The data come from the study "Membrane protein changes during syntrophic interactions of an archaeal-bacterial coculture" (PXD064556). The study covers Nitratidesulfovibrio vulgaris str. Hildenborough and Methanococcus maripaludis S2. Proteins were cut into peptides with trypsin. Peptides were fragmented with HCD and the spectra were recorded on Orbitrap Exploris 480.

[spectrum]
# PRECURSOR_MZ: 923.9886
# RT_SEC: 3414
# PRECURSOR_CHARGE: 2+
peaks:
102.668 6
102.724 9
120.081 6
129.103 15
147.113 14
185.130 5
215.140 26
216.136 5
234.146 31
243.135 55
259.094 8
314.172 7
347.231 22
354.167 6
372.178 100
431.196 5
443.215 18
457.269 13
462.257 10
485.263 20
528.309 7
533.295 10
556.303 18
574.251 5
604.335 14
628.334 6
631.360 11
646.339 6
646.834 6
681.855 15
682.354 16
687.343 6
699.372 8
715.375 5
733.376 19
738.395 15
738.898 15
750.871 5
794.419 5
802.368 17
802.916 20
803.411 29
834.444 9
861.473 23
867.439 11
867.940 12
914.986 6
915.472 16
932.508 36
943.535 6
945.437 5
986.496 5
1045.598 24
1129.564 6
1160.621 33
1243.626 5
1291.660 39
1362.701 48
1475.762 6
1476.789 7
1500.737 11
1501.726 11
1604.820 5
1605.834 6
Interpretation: LEEIAMDIAKEAADLSK
Reliability: firm
Calculated mass: 1845.9394 Da | Precursor error: +12.6 ppm | From protein: Archaeal histone A (HMmA, Q6M085) | Residues: 33-49 | Precursor neutral mass: 1845.963 Da | Peptide ends: one end was not made by the enzyme
Fragment assignments:
| m/z | ion |
|---|---|
| 129.103 | y1-H2O+ |
| 147.113 | y1+ |
| 185.130 | IA internal |
| 215.140 | a2+ |
| 216.136 | y2-H2O+ |
| 234.146 | y2+ |
| 243.135 | b2+ |
| 259.094 | EE internal |
| 314.172 | EIA internal |
| 347.231 | y3+ |
| 354.167 | b3-H2O+ |
| 372.178 | b3+ |
| 431.196 | IAMD internal |
| 443.215 | EEIA internal |
| 457.269 | a4+ |
| 462.257 | y4+ |
| 485.263 | b4+ |
| 528.309 | a5+ |
| 533.295 | y5+ |
| 556.303 | b5+ |
| 604.335 | y6+ |
| 646.339 | y12++ |
| 681.855 | y13++ |
| 682.354 | y13++ M+1 |
| 687.343 | b6+ |
| 733.376 | y7+ |
| 738.395 | y14++ |
| 738.898 | y14++ M+1 |
| 750.871 | b14++ |
| 802.368 | b7+ |
| 802.916 | y15++ |
| 803.411 | y15++ M+1 |
| 861.473 | y8+ |
| 867.439 | y16++ |
| 867.940 | y16++ M+1 |
| 915.472 | parent-NH3++ |
| 932.508 | y9+ |
| 986.496 | b9+ |
| 1045.598 | y10+ |
| 1160.621 | y11+ |
| 1243.626 | b11+ |
| 1291.660 | y12+ |
| 1362.701 | y13+ |
| 1500.737 | b14+ |
| 1604.820 | y15+ |
| 1605.834 | y15+ M+1 |